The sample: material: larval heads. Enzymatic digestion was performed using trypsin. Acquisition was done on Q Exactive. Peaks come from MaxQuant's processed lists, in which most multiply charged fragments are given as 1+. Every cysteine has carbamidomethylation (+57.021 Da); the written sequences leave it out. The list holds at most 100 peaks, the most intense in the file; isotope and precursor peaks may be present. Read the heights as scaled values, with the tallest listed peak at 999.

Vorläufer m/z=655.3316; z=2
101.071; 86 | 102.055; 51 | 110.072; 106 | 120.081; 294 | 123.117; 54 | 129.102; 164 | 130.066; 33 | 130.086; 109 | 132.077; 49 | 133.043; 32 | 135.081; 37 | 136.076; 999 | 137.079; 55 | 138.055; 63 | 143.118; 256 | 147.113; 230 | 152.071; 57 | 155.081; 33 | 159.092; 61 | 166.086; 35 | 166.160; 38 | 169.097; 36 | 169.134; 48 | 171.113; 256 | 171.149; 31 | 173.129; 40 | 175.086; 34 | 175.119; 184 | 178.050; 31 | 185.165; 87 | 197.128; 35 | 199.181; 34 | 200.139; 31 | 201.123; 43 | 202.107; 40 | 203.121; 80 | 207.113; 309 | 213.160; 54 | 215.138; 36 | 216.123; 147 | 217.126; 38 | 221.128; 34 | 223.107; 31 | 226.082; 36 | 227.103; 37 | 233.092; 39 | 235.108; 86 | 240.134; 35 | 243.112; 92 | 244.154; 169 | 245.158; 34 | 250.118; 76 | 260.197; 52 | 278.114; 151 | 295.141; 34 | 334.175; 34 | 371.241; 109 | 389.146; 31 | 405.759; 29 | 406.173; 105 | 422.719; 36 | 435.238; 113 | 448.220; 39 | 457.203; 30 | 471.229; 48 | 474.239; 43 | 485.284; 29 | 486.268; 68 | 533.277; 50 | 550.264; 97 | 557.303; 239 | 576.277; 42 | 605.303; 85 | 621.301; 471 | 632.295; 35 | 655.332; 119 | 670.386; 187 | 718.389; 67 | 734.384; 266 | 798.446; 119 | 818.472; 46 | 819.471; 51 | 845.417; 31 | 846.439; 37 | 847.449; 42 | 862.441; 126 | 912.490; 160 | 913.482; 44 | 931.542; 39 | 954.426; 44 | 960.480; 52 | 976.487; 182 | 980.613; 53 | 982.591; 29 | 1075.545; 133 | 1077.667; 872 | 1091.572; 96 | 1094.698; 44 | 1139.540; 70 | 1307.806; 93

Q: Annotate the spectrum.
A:
  175.119 y1 +R
  435.238 y3 +IM[Oxidation]
  550.264 y4 +D
  621.301 y5 +A
  734.384 y6 +I
  862.441 y7 +Q
  976.487 y8 +N
  1139.540 y9 +Y
  171.113 b2 +VA
  334.175 b3 +Y
  448.220 b4 +N
  576.277 b5 +Q
  371.241 y3-CH4SO
  486.268 y4-CH4SO
  557.303 y5-CH4SO
  670.386 y6-CH4SO
  798.446 y7-CH4SO
  845.417 y7-NH3
  422.719 y7-H2O^2
  912.490 y8-CH4SO
  1075.545 y9-CH4SO
  143.118 a2
  655.332 p^2
  406.173 internal YNQ
  101.071 immonium Q
  136.076 immonium Y
  137.079 immonium Y+i

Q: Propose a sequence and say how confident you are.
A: VAYNQIADIM[Oxidation]R - very high, 99%

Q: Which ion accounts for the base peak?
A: The signal at m/z 136.076 is annotated immonium Y: the immonium ion of tyrosine.

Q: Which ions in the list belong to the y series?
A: y1, y3, y4, y5, y6, y7, y8 and y9.

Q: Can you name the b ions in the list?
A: b2, b3, b4 and b5.

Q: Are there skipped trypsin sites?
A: Missed cleavages: none.